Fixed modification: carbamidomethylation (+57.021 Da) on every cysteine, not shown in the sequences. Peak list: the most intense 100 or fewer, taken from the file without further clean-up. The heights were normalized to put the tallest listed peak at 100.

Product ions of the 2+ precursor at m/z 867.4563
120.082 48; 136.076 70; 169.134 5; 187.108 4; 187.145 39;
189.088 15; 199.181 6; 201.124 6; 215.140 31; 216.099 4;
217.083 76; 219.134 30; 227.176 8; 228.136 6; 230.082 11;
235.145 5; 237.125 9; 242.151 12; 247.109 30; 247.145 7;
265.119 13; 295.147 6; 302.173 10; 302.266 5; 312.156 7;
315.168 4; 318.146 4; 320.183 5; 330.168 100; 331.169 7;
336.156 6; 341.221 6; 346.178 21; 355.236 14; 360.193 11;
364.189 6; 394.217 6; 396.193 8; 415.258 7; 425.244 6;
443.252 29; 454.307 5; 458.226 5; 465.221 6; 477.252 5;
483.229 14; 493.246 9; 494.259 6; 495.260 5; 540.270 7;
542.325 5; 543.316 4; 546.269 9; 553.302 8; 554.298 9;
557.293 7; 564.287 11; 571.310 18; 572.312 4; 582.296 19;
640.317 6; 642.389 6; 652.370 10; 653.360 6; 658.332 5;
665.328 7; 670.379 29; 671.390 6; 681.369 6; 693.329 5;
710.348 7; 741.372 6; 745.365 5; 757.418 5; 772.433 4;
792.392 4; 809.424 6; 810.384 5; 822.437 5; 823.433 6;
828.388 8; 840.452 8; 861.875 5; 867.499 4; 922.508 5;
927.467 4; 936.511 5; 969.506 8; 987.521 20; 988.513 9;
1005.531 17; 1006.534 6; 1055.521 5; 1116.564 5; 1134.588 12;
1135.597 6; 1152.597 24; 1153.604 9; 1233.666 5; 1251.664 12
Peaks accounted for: 219.134 y2, 320.183 y3, 217.083 b2, 330.168 b3, 443.252 b4, 571.310 b5, 670.379 b6, 757.418 b7, 1005.531 b9, 1152.597 b10, 1251.664 b11, 201.124 y2-H2O, 312.156 b3-H2O, 425.244 b4-H2O, 553.302 b5-H2O, 652.370 b6-H2O, 840.452 b8-H2O, 987.521 b9-H2O, 1134.588 b10-H2O, 1233.666 b11-H2O, 189.088 a2, 302.173 a3, 415.258 a4, 543.316 a5, 642.389 a6, 187.108 VS internal, 187.145 TI-CO internal, 199.181 LL-CO internal, 215.140 TI internal, 227.176 LL internal, 228.136 QV internal, 237.125 YT-CO internal, 242.151 LQ internal, 247.109 YT-H2O internal, 247.145 FV internal, 265.119 YT internal, 295.147 FF internal, 315.168 QVS internal, 318.146 STF-H2O internal, 336.156 STF internal, 341.221 LQV internal, 346.178 VYT-H2O internal, 355.236 LLQ internal, 364.189 VYT internal, 394.217 FFV internal, 396.193 TFF internal, 454.307 LLQV internal, 483.229 STFF internal, 495.260 TFFV internal, 120.082 imm F, 136.076 imm Y, 331.169 b3 isotope, 572.312 b5 isotope, 1006.534 b9 isotope, 1135.597 b10-H2O isotope, 1153.604 b10 isotope
Ranking:
- SELLQVSTFFVYTIS - 99%
Modified residues: none | Molecular formula: C82H124N16O25 | Calculated mass: 1732.8924 Da | Precursor mass error: +3.3 ppm | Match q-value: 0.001 | Neutral mass: 1732.898 Da | Cleavage: one end was not made by the enzyme

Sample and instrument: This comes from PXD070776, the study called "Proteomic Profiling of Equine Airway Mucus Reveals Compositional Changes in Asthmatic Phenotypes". The sample analysed here came from Equus caballus. Sample details: material: airway mucus from bronchoalveolar lavage fluid; extract: Alcian Blue precipitated mucus pellet, FASP tryptic digest. Proteins were subjected to digestion with trypsin. Spectra were acquired by HCD fragmentation; the instrument was Q Exactive HF.